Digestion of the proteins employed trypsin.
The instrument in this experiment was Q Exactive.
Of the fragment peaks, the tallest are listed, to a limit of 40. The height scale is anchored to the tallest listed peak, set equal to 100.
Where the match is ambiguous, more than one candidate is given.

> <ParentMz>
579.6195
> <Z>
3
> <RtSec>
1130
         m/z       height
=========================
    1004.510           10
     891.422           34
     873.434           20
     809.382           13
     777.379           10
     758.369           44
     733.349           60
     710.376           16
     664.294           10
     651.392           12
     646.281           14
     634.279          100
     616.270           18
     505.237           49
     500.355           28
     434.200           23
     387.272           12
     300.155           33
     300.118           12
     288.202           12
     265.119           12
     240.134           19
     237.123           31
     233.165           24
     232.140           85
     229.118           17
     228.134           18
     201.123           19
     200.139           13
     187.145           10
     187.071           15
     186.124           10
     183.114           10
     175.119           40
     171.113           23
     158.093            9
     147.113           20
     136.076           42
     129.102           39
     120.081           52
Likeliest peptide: EKGGYEINIVEASDGR (very strong)
PTMs: none
Theoretical neutral mass: 1735.8377 Da
Explained intensity: 61%
Cleavages seen: 9 of 15
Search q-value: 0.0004
Protein match: Cytochrome f (petA, A0A0G2QXK5)
Stretches of unproven order: E1-E6, S13-D14
Marked peaks: 634.279 = y6 | 232.140 = y2 | 733.349 = y7 | 505.237 = y5 | 136.076 = immonium Y | 175.119 = y1 | 891.422 = b8 | 300.155 = internal VEA | 434.200 = y4 | 201.123 = internal VE-CO | 240.134 = b2-H2O | 616.270 = y6-H2O | 228.134 = internal IN | 229.118 = internal VE | 646.281 = b6-H2O | 200.139 = internal IN-CO | 664.294 = b6 | 777.379 = b7 | 1004.510 = b9 | 186.124 = internal KG | 158.093 = y1-NH3